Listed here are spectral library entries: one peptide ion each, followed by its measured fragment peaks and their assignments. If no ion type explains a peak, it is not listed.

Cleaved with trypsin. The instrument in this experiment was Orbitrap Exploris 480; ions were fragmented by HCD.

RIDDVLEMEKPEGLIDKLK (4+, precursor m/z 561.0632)
102.055,16 (imm(E))
129.103,46 (y1-H2O)
147.114,8 (y1)
215.141,7 (LE-CO internal)
243.135,11 (LE internal)
260.200,6 (y2)
388.290,8 (y3)
500.249,85 (b4)
503.321,15 (y4)
570.857,13 (y10^2)
599.318,100 (b5)
616.403,12 (y5)
700.897,29 (y12^2)
712.404,26 (b6)
756.417,20 (y13-H2O^2)
765.420,38 (y13^2)
821.959,9 (y14^2)
822.460,12 (y14^2 iso1)
841.444,12 (b7)
1012.609,41 (y9)
Probability correct: 0.99

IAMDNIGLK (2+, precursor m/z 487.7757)
104.053,10 (imm(M))
129.103,10 (y1-H2O)
130.087,3 (y1-NH3)
147.114,5 (y1)
157.135,47 (a2)
185.129,32 (b2)
260.199,5 (y2)
317.219,19 (y3)
361.120,7 (MDN internal)
400.188,2 (DNIG internal)
430.304,8 (y4)
432.159,3 (AMDN internal)
544.349,13 (y5)
545.245,4 (b5)
659.376,32 (y6)
715.352,2 (b7)
790.416,85 (y7)
861.456,100 (y8)
Probability correct: 0.99

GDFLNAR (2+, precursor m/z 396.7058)
120.081,100 (imm(F))
145.061,7 (a2)
173.056,12 (b2)
175.120,14 (y1)
246.158,6 (y2)
320.126,6 (b3)
343.176,6 (y3-NH3)
360.201,61 (y3)
473.286,64 (y4)
620.354,42 (y5)
Probability correct: 0.98

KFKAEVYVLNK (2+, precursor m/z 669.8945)
129.103,100 (y1-H2O)
147.114,19 (y1)
244.130,11 (y2-NH3)
261.157,29 (y2)
276.172,17 (b2)
374.242,18 (y3)
532.315,15 (y9^2)
866.485,15 (b7)
935.528,32 (y8)
965.552,25 (b8)
1063.626,27 (y9)
1078.634,19 (b9)
1193.673,11 (y10-NH3)
1210.691,17 (y10)
Probability correct: 0.99

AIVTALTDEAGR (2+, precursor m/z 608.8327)
157.134,55 (a2)
173.094,4 (TA internal)
173.129,9 (VT-CO internal)
175.120,6 (y1)
183.114,6 (VT-H2O internal)
185.129,68 (b2)
201.124,16 (VT internal)
215.140,4 (LT internal)
232.141,4 (y2)
284.198,14 (b3)
286.180,4 (TAL internal)
303.179,7 (y3)
367.236,9 (b4-H2O)
385.246,8 (b4)
432.222,15 (y4)
438.274,11 (b5-H2O)
456.287,6 (b5)
507.768,7 (y10-H2O^2)
547.249,18 (y5)
648.294,59 (y6)
743.369,3 (y7-H2O)
761.381,67 (y7)
832.420,60 (y8)
915.463,5 (y9-H2O)
933.469,100 (y9)
1014.524,3 (y10-H2O)
1032.537,49 (y10)
Probability correct: 0.99